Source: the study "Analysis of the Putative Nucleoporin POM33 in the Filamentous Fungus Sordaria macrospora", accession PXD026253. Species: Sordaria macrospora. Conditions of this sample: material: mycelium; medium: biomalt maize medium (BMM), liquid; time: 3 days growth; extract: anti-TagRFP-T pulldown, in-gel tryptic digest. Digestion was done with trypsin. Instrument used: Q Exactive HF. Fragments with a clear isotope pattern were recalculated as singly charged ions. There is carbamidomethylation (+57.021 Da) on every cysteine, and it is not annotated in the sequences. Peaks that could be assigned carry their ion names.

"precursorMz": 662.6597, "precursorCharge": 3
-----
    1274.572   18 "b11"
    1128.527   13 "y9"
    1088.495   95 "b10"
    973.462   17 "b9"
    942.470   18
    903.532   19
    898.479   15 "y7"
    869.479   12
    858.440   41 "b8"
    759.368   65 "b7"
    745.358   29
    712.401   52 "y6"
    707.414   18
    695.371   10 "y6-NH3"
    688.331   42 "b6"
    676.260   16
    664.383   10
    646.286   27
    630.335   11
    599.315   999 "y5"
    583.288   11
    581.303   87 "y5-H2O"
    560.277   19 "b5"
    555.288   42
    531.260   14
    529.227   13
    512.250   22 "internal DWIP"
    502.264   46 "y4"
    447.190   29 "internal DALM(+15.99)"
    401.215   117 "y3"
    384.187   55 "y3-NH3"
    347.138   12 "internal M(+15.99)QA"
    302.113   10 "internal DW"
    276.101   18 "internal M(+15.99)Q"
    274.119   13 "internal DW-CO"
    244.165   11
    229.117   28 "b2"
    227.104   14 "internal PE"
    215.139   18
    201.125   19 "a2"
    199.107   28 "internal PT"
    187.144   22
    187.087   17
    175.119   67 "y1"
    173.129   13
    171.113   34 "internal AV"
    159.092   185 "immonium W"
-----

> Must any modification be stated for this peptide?
Yes, this peptide has oxidation on M5.

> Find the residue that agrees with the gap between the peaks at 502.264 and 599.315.
The peaks are 97.051 apart, matching proline (P) with residue mass 97.053.

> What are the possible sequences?
IDALM(+15.99)QAVDDWIPTPER
ID confidence: 0.99

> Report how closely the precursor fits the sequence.
The theoretical value, m/z 662.6594, yields a relative error of +0.4 ppm.

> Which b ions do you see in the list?
b2, b5, b6, b7, b8, b9, b10 and b11.

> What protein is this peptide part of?
Elongation factor Tu (SMACR_02588, A0A8S8ZRP3), residues 279 to 295.